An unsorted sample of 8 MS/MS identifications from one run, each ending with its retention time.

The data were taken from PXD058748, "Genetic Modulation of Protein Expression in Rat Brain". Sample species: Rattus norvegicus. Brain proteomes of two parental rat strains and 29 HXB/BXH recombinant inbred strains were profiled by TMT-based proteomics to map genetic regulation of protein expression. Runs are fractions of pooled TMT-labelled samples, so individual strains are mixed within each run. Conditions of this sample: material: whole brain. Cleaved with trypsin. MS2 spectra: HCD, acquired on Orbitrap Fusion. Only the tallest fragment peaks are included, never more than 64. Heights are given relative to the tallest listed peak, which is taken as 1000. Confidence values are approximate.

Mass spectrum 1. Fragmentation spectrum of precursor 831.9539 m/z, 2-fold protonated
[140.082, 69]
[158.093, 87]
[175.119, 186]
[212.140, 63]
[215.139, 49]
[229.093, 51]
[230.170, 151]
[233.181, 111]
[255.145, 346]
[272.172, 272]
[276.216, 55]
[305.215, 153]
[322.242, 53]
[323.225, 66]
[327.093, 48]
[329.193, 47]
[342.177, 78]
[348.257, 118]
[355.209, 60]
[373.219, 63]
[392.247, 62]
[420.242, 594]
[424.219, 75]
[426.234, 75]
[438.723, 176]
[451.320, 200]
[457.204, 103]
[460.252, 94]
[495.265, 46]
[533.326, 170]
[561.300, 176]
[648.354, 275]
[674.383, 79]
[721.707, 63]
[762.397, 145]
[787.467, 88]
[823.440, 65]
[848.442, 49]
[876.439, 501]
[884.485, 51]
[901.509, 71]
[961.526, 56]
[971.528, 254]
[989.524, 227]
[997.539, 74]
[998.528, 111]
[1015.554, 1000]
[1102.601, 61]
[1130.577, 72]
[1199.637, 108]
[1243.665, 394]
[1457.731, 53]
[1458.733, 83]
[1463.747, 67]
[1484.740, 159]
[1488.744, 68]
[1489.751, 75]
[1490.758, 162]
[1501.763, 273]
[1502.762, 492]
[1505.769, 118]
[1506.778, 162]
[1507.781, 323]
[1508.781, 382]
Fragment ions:
175.119,y1
272.172,y2
373.219,y3
460.252,y4
561.300,y5
674.383,y6
787.467,y7
901.509,y8
1015.554,y9
1130.577,y10
1243.665,y11
420.242,b1
533.326,b2
648.354,b3
762.397,b4
876.439,b5
989.524,b6
1102.601,b7
158.093,y1-17
255.145,y2-17
355.209,y3-18
884.485,y8-17
997.539,y9-18
998.528,y9-17
392.247,a1
848.442,a5
961.526,a6
823.440,precursor-17(2+)
215.139,internal IT
229.093,internal NN
342.177,internal NNL
457.204,internal IDNN
305.215,cleaved tag
Leading candidate: (tmtpro)-DIDNNLITSTPR (confidence 99%)
Recorded at 39.8 min

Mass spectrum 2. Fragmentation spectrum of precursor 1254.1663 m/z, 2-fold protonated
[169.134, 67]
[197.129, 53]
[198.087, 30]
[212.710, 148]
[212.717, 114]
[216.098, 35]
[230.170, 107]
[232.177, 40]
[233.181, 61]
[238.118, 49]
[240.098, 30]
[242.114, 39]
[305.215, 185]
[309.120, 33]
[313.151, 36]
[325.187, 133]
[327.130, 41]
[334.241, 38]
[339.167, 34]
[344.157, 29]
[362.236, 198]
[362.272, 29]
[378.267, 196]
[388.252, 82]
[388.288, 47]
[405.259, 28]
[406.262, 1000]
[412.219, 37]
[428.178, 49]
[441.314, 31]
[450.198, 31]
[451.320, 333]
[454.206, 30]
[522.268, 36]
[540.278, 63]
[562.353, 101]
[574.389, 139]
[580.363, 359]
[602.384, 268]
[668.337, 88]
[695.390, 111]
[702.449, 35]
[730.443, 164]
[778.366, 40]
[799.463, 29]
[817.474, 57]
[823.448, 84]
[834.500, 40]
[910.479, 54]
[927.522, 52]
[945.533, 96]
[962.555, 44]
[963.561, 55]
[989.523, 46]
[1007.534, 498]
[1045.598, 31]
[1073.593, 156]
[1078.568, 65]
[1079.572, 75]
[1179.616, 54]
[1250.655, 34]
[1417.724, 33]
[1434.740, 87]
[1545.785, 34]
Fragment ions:
451.320,y1
580.363,y2
695.390,y3
823.448,y5
910.479,y6
1007.534,y7
1078.568,y8
1179.616,y9
1250.655,y10
1434.740,y12
406.262,b1
602.384,b3
730.443,b4
817.474,b5
945.533,b6
1073.593,b7
562.353,y2-18
989.523,y7-18
1417.724,y12-17
1545.785,y13-17
799.463,b5-18
927.522,b6-18
378.267,a1
574.389,a3
702.449,a4
1045.598,a7
169.134,internal PV-28
197.129,internal PV
198.087,internal QS-18
216.098,internal QS
242.114,internal PSG
313.151,internal QPS
325.187,internal PVQ
344.157,internal QSQ
412.219,internal PVQS
428.178,internal PSGAD
540.278,internal PVQSQ
668.337,internal PVQSQQ
305.215,cleaved tag
1079.572,y8 iso1
Leading candidate: (tmtpro)-TPVQSQQPSATAPSGADEK(tmtpro) (confidence 99%)
Recorded at 22.7 min

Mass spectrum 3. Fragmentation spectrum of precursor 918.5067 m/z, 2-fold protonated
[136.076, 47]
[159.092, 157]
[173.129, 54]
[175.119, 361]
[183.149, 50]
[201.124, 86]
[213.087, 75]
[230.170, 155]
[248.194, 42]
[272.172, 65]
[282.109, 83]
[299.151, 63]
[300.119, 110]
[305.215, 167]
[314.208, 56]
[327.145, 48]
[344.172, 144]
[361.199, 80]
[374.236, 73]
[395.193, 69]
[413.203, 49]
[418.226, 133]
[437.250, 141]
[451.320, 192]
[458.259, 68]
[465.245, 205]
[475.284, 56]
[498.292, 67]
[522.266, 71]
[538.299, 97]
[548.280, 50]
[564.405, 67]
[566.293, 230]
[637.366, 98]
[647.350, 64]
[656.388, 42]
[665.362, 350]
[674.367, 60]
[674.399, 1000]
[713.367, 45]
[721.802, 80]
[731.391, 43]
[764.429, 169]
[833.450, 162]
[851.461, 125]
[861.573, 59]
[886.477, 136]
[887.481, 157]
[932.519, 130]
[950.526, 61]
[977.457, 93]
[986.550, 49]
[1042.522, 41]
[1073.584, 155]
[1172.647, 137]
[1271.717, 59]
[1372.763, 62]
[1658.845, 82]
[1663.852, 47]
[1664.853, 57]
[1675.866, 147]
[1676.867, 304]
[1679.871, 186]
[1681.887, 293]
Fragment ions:
175.119,y1
361.199,y2
674.399,y5
886.477,y7
465.245,b1
566.293,b2
665.362,b3
764.429,b4
851.461,b5
950.526,b6
344.172,y2-17
656.388,y5-18
548.280,b2-18
647.350,b3-18
833.450,b5-18
932.519,b6-18
437.250,a1
538.299,a2
637.366,a3
173.129,internal TV-28
201.124,internal TV
213.087,internal PD
282.109,internal PDS-18
300.119,internal PDS
314.208,internal SLL
413.203,internal PDSL
159.092,imm W
305.215,cleaved tag
Leading candidate: (tmtpro)-C(cam)TVVSVPDSLLWR (confidence 99%)
Recorded at 72.3 min

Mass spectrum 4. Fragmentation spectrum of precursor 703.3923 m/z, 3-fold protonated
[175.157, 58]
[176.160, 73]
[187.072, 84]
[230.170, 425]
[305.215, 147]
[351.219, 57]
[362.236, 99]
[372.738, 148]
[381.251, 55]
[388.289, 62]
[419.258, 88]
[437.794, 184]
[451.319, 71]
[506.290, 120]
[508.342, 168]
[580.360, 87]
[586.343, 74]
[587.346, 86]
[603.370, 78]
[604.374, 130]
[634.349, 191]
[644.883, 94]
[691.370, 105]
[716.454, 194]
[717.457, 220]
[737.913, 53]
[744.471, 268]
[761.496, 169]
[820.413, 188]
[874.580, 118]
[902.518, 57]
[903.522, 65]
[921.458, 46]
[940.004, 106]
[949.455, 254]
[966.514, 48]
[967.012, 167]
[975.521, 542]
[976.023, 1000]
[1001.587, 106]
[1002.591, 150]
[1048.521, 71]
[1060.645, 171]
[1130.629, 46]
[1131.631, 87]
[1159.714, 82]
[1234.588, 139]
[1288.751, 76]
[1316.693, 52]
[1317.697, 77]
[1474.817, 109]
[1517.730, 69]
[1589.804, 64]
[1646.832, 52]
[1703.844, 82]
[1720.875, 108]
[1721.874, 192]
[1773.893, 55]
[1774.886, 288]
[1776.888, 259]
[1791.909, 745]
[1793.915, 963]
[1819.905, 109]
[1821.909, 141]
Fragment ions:
451.319,y1
508.342,y2
761.496,y4
381.251,y4(2+)
874.580,y5
437.794,y5(2+)
1060.645,y7
1159.714,y8
580.360,y8(2+)
1288.751,y9
644.883,y9(2+)
1474.817,y11
737.913,y11(2+)
362.236,b1
419.258,b2
506.290,b3
634.349,b4
691.370,b5
820.413,b6
949.455,b7
1048.521,b8
1234.588,b10
744.471,y4-17
372.738,y4-17(2+)
921.458,a7
305.215,cleaved tag
Leading candidate: (tmtpro)-GGSQGEEVGELPRGK(tmtpro) (confidence 99%)
Recorded at 22.8 min

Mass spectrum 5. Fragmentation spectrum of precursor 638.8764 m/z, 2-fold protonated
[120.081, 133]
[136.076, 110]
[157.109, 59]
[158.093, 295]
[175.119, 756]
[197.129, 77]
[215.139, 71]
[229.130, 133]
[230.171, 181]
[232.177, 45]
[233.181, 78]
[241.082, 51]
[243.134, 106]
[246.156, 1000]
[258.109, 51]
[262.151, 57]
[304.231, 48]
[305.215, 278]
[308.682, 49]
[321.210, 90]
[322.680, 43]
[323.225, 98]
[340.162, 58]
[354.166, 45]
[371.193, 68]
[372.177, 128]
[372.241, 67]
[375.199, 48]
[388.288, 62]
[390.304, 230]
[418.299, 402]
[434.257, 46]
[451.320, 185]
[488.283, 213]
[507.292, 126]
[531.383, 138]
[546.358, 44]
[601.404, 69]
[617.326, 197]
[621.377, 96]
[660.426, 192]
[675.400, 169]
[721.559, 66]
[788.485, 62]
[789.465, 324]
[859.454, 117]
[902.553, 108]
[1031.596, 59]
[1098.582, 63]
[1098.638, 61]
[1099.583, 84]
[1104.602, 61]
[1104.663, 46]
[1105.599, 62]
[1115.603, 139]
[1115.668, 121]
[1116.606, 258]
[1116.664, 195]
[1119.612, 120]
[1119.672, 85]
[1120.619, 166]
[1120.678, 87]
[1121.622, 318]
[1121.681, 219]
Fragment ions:
175.119,y1
246.156,y2
375.199,y3
488.283,y4
617.326,y5
859.454,y7
418.299,b1
531.383,b2
660.426,b3
789.465,b4
902.553,b5
1031.596,b6
157.109,y1-18
158.093,y1-17
229.130,y2-17
390.304,a1
215.139,internal LE-28
243.134,internal LE
354.166,internal LEE-18
372.177,internal LEE
305.215,cleaved tag
Leading candidate: (tmtpro)-ILEEIEAR (confidence 99%)
Recorded at 55.3 min

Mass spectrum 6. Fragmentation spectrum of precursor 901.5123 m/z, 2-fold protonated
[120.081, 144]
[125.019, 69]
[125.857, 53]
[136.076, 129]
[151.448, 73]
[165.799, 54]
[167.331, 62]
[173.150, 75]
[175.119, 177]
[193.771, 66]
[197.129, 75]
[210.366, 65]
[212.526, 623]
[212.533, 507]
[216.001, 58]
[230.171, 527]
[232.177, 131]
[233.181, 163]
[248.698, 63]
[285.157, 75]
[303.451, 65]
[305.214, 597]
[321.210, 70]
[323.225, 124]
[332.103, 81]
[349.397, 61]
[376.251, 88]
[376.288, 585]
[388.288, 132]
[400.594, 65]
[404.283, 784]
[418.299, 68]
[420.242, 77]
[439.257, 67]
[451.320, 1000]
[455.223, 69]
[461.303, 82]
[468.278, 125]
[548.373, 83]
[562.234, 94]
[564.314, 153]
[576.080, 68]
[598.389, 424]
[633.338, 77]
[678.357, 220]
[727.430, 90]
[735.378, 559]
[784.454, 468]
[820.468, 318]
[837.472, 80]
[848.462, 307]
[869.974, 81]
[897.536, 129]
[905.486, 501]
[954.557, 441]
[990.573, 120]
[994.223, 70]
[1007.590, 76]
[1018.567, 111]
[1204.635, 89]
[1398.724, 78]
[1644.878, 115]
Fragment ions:
451.320,y1
598.389,y2
727.430,y3
784.454,y4
897.536,y5
954.557,y6
404.283,b1
564.314,b2
678.357,b3
735.378,b4
848.462,b5
905.486,b6
1018.567,b7
1204.635,b9
376.288,a1
820.468,a5
990.573,a7
285.157,internal NGI
332.103,internal C(cam)NG
120.081,imm F
305.214,cleaved tag
Leading candidate: (tmtpro)-VC(cam)NGIGIGEFK(tmtpro) (confidence 99%)
Recorded at 56.4 min

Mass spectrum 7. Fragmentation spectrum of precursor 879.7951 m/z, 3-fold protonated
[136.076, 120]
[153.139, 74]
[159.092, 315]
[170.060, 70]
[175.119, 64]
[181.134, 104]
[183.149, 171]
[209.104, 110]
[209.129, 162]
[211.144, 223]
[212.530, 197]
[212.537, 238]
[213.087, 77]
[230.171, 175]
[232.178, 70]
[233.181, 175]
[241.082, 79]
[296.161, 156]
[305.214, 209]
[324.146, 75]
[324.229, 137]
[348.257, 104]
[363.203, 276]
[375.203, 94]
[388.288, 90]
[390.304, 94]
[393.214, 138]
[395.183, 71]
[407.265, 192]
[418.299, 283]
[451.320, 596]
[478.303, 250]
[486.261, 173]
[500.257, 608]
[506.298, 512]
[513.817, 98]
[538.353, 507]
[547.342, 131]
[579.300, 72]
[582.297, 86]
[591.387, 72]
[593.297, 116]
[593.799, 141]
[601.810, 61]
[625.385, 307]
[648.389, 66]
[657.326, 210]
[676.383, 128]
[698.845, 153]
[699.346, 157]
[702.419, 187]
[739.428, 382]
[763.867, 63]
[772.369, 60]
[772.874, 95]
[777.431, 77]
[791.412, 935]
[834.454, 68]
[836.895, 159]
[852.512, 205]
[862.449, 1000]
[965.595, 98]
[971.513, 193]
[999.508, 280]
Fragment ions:
451.320,y1
538.353,y2
625.385,y3
739.428,y4
852.512,y5
965.595,y6
418.299,b1
547.342,b2
676.383,b3
791.412,b4
862.449,b5
999.508,b6
500.257,b6(2+)
593.297,b7(2+)
657.326,b8(2+)
772.369,b10(2+)
836.895,b11(2+)
698.845,b9-18(2+)
390.304,a1
648.389,a3
834.454,a5
971.513,a6
209.104,internal AH
324.146,internal HW
395.183,internal AHW
159.092,imm W
305.214,cleaved tag
593.799,b7(2+) iso1
699.346,b9-18(2+) iso1
772.874,b10(2+) iso1
Leading candidate: (tmtpro)-IEEDAHWQTEELLNSSK(tmtpro) (confidence 99%)
Recorded at 56.0 min

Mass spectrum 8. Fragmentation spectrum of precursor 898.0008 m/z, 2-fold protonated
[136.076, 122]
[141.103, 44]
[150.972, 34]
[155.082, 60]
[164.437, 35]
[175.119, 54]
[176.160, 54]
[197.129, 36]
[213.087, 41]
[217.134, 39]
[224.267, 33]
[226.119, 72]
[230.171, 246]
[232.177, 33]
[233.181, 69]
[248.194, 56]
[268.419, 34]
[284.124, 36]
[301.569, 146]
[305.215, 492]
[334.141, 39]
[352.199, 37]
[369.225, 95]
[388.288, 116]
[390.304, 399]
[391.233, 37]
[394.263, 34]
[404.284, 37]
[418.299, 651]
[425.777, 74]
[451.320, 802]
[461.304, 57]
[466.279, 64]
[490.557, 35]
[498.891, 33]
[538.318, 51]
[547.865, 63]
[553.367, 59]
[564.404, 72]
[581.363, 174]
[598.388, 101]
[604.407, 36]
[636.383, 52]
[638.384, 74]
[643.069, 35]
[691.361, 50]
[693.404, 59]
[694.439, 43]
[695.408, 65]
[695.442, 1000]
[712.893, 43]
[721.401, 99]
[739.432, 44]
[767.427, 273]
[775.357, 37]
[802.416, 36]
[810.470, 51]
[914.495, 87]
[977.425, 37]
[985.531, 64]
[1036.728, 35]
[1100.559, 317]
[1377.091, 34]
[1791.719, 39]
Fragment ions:
451.320,y1
598.388,y2
695.442,y3
810.470,y4
418.299,b1
581.363,b2
638.384,b3
767.427,b4
914.495,b5
985.531,b6
1100.559,b7
390.304,a1
553.367,a2
739.432,a4
213.087,internal DP
284.124,internal ADP
334.141,internal GEF
136.076,imm Y
305.215,cleaved tag
Leading candidate: (tmtpro)-LYGEFADPFK(tmtpro) (confidence 99%)
Recorded at 71.8 min